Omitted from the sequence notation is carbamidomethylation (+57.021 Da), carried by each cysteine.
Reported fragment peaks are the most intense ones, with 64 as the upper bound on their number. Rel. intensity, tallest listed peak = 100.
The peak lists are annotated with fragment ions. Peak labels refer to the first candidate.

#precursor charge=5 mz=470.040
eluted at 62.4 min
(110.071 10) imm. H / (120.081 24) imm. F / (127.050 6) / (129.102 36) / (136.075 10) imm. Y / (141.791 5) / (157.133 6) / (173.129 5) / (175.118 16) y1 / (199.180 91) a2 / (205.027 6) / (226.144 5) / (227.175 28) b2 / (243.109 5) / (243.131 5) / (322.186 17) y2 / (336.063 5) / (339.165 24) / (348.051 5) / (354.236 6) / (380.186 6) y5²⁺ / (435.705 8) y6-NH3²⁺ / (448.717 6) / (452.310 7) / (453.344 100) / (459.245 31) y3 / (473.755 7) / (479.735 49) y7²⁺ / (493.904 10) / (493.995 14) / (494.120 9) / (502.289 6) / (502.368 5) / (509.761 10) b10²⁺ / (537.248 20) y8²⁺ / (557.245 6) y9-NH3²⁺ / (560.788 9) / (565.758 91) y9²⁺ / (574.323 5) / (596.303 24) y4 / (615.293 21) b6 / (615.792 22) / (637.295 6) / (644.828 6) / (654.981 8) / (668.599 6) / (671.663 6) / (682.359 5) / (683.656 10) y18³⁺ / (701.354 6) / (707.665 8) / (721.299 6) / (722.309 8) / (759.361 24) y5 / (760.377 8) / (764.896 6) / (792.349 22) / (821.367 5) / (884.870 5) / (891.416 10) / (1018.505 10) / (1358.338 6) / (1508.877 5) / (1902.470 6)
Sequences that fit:
1. IIASDDGFKAVVGDAQYHHFR - 99%
Monoisotopic mass: 2345.1553 Da
Explained intensity: 52%
Protein: Galectin-7 (LGALS7, P47929)

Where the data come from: Sample source (organism): Homo sapiens. The peptide ions were fragmented by HCD.